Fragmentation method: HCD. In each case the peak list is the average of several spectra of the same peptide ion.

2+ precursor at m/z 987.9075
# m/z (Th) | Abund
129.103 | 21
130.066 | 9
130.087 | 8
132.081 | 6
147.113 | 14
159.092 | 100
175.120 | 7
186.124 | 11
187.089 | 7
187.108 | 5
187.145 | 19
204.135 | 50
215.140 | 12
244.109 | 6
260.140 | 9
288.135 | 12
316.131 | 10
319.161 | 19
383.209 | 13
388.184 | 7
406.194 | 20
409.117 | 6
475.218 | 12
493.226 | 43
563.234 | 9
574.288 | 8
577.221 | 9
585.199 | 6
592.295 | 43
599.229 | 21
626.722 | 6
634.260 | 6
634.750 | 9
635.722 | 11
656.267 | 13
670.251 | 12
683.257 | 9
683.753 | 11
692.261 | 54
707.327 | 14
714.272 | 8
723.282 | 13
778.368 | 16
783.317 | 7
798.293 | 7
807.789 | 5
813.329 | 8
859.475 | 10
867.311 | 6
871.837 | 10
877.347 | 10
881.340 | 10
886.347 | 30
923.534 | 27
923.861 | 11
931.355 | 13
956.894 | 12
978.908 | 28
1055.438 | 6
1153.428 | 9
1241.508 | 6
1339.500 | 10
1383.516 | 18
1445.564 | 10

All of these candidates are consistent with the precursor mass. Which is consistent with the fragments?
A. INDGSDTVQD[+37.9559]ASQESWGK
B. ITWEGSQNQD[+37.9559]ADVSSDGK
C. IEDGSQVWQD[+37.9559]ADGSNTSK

B, that is, ITWEGSQNQD[+37.9559]ADVSSDGK. Matching the b and y ions to the spectrum gives 4 for A, 11 for B and 2 for C.

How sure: 99%
What each peak is:
| m/z | ion |
|---|---|
| 147.113 | y(1) +K |
| 204.135 | y(2) +G |
| 319.161 | y(3) +D |
| 406.194 | y(4) +S |
| 493.226 | y(5) +S |
| 592.295 | y(6) +V |
| 707.327 | y(7) +D |
| 1445.564 | y(14) |
| 723.282 | y(14)++ |
| 215.140 | b(2) +IT |
| 1383.516 | b(12) |
| 129.103 | y(1)-H2O |
| 130.087 | y(1)-NH3 |
| 186.124 | y(2)-H2O |
| 187.108 | y(2)-NH3 |
| 388.184 | y(4)-H2O |
| 475.218 | y(5)-H2O |
| 574.288 | y(6)-H2O |
| 714.272 | y(14)-H2O++ |
| 871.837 | y(16)-H2O++ |
| 383.209 | b(3)-H2O |
| 187.145 | a(2) |
| 978.908 | precursor-H2O++ |
| 260.140 | int TW-CO |
| 288.135 | int TW |
| 316.131 | int WE |
| 159.092 | W immonium |